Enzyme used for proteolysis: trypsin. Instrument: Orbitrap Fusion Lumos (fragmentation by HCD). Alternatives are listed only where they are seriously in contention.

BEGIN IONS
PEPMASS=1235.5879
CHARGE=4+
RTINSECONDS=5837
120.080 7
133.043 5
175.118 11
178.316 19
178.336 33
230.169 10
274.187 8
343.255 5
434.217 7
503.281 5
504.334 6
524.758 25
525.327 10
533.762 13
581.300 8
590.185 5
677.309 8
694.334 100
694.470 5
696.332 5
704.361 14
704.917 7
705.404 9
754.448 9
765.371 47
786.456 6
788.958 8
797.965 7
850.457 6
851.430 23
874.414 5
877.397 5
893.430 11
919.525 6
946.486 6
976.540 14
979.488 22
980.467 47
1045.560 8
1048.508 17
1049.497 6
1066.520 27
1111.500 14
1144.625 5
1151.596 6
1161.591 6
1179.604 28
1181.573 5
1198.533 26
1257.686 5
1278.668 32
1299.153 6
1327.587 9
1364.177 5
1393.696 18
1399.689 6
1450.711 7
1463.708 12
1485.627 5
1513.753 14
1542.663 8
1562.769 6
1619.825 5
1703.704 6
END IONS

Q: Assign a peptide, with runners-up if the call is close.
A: [TMT6plex]-LC[Carbamidomethyl]GSGFQSIVN[Deamidated]GC[Carbamidomethyl]QEIC[Carbamidomethyl]VK[TMT6plex]EAEVVLC[Carbamidomethyl]GGTESMSQAPYC[Carbamidomethyl]VR
Posterior probability: 0.98
Other candidates: none

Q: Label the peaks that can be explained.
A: 120.08 Imm-F, 133.04 Imm-C(cam), 175.12 y1, 230.17 whole tag, 274.19 y2, 343.26 b1, 434.22 y3, 503.28 b2, 677.31 y5-NH3, 694.33 y5, 704.36 b5, 765.37 y6, 851.43 b6, 893.43 y7, 979.49 b7, 980.47 y8, 1048.51 b8-H2O, 1049.50 b8-NH3, 1066.52 b8, 1111.50 y9, 1161.59 b9-H2O, 1179.60 b9, 1198.53 y10, 1278.67 b10, 1299.15 b19²⁺, 1327.59 y11, 1393.70 b11, 1450.71 b12, 1463.71 b22²⁺, 1485.63 y13, 1542.66 y14, 1562.77 b24²⁺

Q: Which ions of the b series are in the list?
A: b1, b2, b5, b6, b7, b8, b9, b10, b11, b12, b19, b22 and b24.

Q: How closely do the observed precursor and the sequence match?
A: Computed m/z 1235.5871, giving +0.6 ppm error.

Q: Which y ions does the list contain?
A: y1, y2, y3, y5, y6, y7, y8, y9, y10, y11, y13 and y14.

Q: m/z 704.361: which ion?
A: That's b5 at m/z 704.361, in other words the first 5 residues (LCGSG), charge 1+.